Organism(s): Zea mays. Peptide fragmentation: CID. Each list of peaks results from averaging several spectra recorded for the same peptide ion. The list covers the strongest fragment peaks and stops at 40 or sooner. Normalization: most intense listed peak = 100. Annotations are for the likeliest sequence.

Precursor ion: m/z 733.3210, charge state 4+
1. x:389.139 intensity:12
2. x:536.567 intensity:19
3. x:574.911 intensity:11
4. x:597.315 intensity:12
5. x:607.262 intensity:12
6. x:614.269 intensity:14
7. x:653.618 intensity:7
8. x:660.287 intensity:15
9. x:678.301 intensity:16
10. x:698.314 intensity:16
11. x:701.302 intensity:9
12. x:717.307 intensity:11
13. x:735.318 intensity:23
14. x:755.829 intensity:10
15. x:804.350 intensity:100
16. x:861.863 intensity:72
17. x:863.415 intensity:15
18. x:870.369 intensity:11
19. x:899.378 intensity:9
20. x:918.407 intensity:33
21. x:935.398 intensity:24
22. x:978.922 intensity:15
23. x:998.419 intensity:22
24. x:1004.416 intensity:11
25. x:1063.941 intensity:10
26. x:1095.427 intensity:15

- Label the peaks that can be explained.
  597.315 y4 | 863.415 y6 | 698.314 y10(2+) | 755.829 y11(2+) | 804.350 y12(2+) | 536.567 y12(3+) | 861.863 y13(2+) | 574.911 y13(3+) | 918.407 y14(2+) | 998.419 y15(2+) | 870.369 y22(3+) | 899.378 y23(3+) | 607.262 b6 | 678.301 b7 | 735.318 b8 | 935.398 b10 | 1095.427 b11 | 660.287 b7-18 | 717.307 b8-18 | 389.139 int. C[Carbamidomethyl]ID

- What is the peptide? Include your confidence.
  YASPTSAGAEC[Carbamidomethyl]IDPDC[Carbamidomethyl]SWVEHWVHR
Confidence: almost certain, 99%

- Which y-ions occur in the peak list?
  y4, y6, y10, y11, y12, y13, y14, y15, y22 and y23.

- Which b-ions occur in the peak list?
  b6, b7, b8, b10 and b11.

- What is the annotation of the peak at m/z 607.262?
  For m/z 607.262, the assignment is b6: the first 6 residues (YASPTS), charge 1+.